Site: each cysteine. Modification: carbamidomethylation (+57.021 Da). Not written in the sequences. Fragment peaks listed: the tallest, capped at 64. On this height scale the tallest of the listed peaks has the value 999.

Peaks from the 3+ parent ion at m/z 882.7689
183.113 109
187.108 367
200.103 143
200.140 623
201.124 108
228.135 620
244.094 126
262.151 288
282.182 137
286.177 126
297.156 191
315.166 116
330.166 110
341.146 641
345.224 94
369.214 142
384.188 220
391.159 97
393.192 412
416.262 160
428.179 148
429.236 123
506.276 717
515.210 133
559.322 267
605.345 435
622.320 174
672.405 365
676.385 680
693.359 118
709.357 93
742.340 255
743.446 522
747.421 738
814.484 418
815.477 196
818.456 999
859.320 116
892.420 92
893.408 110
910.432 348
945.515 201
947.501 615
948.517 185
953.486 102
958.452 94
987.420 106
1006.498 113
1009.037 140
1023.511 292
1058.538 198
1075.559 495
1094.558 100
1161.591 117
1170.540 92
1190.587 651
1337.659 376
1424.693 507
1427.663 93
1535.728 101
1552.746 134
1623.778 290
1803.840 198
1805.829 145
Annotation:
262.151,y2
393.192,y3
506.276,y4
605.345,y5
676.385,y6
747.421,y7
818.456,y8
947.501,y9
1075.559,y10
1190.587,y11
1337.659,y12
1424.693,y13
1552.746,y14
1623.778,y15
228.135,b2
315.166,b3
742.340,b8
910.432,b10
1023.511,b11
1094.558,b12
1058.538,y10-NH3
1535.728,y14-NH3
297.156,b3-H2O
384.188,b4-H2O
892.420,b10-H2O
893.408,b10-NH3
200.140,a2
183.113,internal LS-H2O
200.103,internal AQ
201.124,internal LS
244.094,internal DQ
282.182,internal PAI
341.146,internal PAGD
391.159,internal FDQ
First choice: NLSSPAGDPAIAQSFDQEAAAVLMSR
Chance of being right: 99%
PTMs: none | Chemical formula: C112H180N32O40S | Monoisotopic mass: 2645.2755 Da | Mass error: +3.5 ppm | Explained intensity: 69% | Backbone bonds with an ion: 18 of 25 | Precursor neutral mass: 2645.285 Da | Order not fixed by the main ion series: N1-L2, S4-D8, P9-A10, S25-R26

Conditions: The specimen is from Fusarium graminearum. Stress granule-enriched fraction separated by SDS-PAGE; bands excised and trypsin digested; EASY-nLC-1000 with PepMap C18, 90 min gradient; Q Exactive, positive mode, data-dependent top-10 HCD. Recorded for this sample: extract: stress granule-enriched fraction. Protease for the digest: trypsin. Instrument of acquisition: Q Exactive.